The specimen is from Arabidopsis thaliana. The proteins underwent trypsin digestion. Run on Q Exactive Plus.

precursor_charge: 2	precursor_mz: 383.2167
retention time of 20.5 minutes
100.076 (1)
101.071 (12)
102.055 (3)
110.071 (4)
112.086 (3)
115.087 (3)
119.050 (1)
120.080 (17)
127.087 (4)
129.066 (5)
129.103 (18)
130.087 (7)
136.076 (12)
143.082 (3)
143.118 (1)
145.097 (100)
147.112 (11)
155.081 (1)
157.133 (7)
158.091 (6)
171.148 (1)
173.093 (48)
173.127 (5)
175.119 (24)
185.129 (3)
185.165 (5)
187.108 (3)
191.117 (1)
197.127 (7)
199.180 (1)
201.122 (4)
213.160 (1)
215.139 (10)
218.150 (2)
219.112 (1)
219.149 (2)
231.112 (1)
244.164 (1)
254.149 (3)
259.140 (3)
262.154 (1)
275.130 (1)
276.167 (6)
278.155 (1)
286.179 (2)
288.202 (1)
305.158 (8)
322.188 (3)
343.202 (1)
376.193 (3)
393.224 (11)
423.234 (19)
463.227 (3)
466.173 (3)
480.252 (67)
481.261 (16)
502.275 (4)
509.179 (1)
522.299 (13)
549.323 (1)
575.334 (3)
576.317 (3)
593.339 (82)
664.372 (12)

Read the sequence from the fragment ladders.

With m/z 383.2167 and charge 2+, the precursor has a neutral mass of 764.419 Da.

Beginning at water plus a proton (19.018), read the y ions from the C-terminus:
y1 175.119: +156.101 = R
y2 322.188: +147.069 = F
y3 393.224: +71.036 = A
y4 480.252: +87.028 = S
y5 593.339: +113.087 = L/I
y6 664.372: +71.033 = A
The whole peptide (MH+) lies 101.05 above the last y ion, matching T

We read the b series from the N-terminus, starting from a proton (1.007):
b2 173.093: +172.086 = a mass that would fit A + T
b3 286.179: +113.086 = L/I

Peptide match TALSAFR; calc. mass 764.418 Da. Caveat: nothing in these steps tells L from I.

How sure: 0.99
Ion assignments:
mz,ion
112.086,imm(R-17)
120.080,imm(F)
145.097,a2
155.081,b2-18
157.133,internal AL-28
158.091,y1-17
173.093,b2
173.127,internal LS-28
175.119,y1
185.129,internal AL
191.117,internal AF-28
201.122,internal LS
219.112,internal AF
286.179,b3
305.158,y2-17
322.188,y2
376.193,y3-17
393.224,y3
463.227,y4-17
480.252,y4
575.334,y5-18
576.317,y5-17
593.339,y5
664.372,y6